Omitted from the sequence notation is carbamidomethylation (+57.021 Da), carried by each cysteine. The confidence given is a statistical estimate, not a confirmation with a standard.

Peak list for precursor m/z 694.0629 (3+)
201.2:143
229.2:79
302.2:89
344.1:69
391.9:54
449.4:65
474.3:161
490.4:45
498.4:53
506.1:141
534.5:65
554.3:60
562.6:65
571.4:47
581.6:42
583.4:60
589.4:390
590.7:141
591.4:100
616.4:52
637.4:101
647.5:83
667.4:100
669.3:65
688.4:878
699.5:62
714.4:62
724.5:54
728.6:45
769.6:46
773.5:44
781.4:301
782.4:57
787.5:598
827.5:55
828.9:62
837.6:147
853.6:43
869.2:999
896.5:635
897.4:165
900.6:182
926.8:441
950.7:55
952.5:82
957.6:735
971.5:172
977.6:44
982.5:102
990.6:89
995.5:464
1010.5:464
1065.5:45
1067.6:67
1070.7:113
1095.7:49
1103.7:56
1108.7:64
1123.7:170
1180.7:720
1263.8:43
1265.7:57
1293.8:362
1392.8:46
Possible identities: {"DLDPTRAQLLGLVVDSVLR": 0.99}
Modifications: none
Molecular formula: C91H158N26O29
Calculated monoisotopic mass: 2079.1688 Da
Mass error: -0.9 ppm
Cleavages seen: 10 of 18
Precursor neutral mass: 2079.167 Da
Order not shown by the fragments: D1-L2, P4-Q8, S16-R19
Annotation: y4 = 474.3, y5 +D = 589.4, y6 +V = 688.4, y7 +V = 787.5, y8 +L = 900.6, y9 +G = 957.6, y10 +L = 1070.7, y16^2 = 869.2, y17^2 +D = 926.8, b2 +DL = 229.2, b3 +D = 344.1, b8^2 = 449.4, b9 +L = 1010.5, b9^2 = 506.1, b10 +L = 1123.7, b10^2 = 562.6, b11 +G = 1180.7, b12 +L = 1293.8, b12^2 = 647.5, b13 +V = 1392.8, y5-18 = 571.4, y11-18^2 = 583.4, a2 = 201.2

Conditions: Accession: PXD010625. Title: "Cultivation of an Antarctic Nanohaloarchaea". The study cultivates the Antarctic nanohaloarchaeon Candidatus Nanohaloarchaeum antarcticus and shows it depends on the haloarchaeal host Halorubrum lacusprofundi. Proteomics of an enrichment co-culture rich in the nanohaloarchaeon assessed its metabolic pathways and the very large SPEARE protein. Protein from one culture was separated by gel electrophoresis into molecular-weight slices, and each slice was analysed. The digest was prepared with trypsin. MS used: Orbitrap Fusion Lumos. Fragment masses are of low resolution, good to about 0.5 m/z.